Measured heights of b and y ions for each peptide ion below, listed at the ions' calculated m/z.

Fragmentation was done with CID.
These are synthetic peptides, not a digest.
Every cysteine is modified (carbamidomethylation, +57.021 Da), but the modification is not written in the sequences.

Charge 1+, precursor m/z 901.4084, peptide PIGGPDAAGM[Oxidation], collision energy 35
  294.112=2 = y3
  325.187=3 = b4
  365.149=4 = y4
  422.240=3 = b5
  537.267=71 = b6
  577.229=34 = y6
  608.304=35 = b7
  634.250=29 = y7
  679.341=83 = b8
  691.272=100 = y8
  736.362=27 = b9
  804.356=8 = y9

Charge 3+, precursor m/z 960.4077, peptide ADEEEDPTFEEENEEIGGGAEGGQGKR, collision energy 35
  445.157=2 = b4
  487.244=3 = y11++
  543.786=1 = y12++
  574.199=4 = b5
  602.337=2 = y6
  672.829=1 = y14++
  689.226=10 = b6
  729.850=2 = y15++
  731.379=4 = y7
  794.372=2 = y16++
  859.438=9 = y9
  887.326=2 = b8
  923.414=16 = y18++
  996.948=8 = y19++
  1034.395=3 = b9
  1047.472=5 = y20++
  1095.999=100 = y21++
  1153.512=54 = y22++
  1163.438=2 = b10
  1218.033=30 = y23++
  1282.555=12 = y24++
  1347.076=3 = y25++

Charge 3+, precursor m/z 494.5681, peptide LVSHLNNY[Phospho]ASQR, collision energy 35
  175.119=1 = y1
  213.160=12 = b2
  303.178=3 = y2
  332.692=1 = b6++
  352.642=1 = y5++
  390.210=31 = y3
  409.663=10 = y6++
  437.251=5 = b4
  461.247=56 = y4
  466.685=6 = y7++
  511.229=46 = b8++
  523.227=4 = y8++
  546.747=13 = b9++
  550.335=2 = b5
  590.263=2 = b10++
  591.756=3 = y9++
  635.272=100 = y10++
  654.293=2 = b11++
  664.378=6 = b6
  684.806=19 = y11++
  704.276=6 = y5
  778.421=3 = b7
  818.319=2 = y6

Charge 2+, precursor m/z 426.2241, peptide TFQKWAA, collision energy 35
  161.092=2 = y2
  249.123=40 = b2
  302.166=2 = y5++
  347.171=2 = y3
  375.700=8 = y6++
  377.182=4 = b3
  381.700=21 = b6++
  475.266=13 = y4
  505.277=3 = b4
  603.325=100 = y5
  691.356=5 = b5
  750.393=1 = y6
  762.393=13 = b6

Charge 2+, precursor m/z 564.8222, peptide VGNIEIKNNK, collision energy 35
  261.156=5 = y2
  271.140=37 = b3
  373.214=3 = y6++
  375.199=29 = y3
  384.224=14 = b4
  429.756=10 = y7++
  434.748=3 = b8++
  486.777=59 = y8++
  491.769=4 = b9++
  503.294=36 = y4
  513.267=18 = b5
  515.288=79 = y9++
  616.378=54 = y5
  626.351=12 = b6
  745.420=100 = y6
  754.446=6 = b7
  858.504=22 = y7
  868.489=9 = b8
  972.547=5 = y8
  982.532=12 = b9
  1029.569=3 = y9

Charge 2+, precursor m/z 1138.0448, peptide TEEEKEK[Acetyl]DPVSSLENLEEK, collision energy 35
  489.183=2 = b4
  518.282=2 = y4
  614.291=1 = b10++
  617.278=2 = b5
  622.822=3 = y11++
  632.325=7 = y5
  746.320=7 = b6
  757.865=1 = b13++
  761.368=3 = y6
  765.388=2 = y13++
  874.452=6 = y7
  893.957=9 = y15++
  916.426=15 = b7
  935.949=3 = b16++
  958.478=5 = y16++
  961.484=7 = y8
  1023.000=7 = y17++
  1031.453=76 = b8
  1048.516=19 = y9
  1064.992=3 = b18++
  1128.505=9 = b9
  1227.574=15 = b10
  1244.637=100 = y11
  1314.606=4 = b11
  1359.664=19 = y12
  1401.638=2 = b12
  1514.722=3 = b13
  1529.769=11 = y13
  1643.765=5 = b14
  1658.812=9 = y14
  1757.808=3 = b15
  1870.892=2 = b16